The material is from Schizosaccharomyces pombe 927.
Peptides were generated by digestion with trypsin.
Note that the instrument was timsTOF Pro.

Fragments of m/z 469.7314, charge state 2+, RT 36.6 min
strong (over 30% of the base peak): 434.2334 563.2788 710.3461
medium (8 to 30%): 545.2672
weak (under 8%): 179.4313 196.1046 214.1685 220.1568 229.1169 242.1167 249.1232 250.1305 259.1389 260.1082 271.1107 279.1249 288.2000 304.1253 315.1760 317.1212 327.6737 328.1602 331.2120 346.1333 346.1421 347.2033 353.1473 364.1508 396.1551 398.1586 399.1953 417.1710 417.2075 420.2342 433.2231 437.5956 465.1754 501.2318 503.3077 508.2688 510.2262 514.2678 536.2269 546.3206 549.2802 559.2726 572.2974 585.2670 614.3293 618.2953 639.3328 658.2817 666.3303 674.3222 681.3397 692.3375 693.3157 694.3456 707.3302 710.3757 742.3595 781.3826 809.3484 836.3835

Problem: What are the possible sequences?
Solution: EVFESATR 99%

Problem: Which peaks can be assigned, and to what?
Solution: 347.20: y3, 434.23: y4, 563.28: y5, 710.35: y6, 229.12: b2, 259.14: y2-17, 417.21: y4-17, 545.27: y5-18, 692.34: y6-18, 693.32: y6-17, 346.14: internal-FES-18, 364.15: internal-FES

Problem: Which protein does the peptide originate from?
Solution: GTP-binding protein rho1 (rho1, Q09914), residues 170 to 177.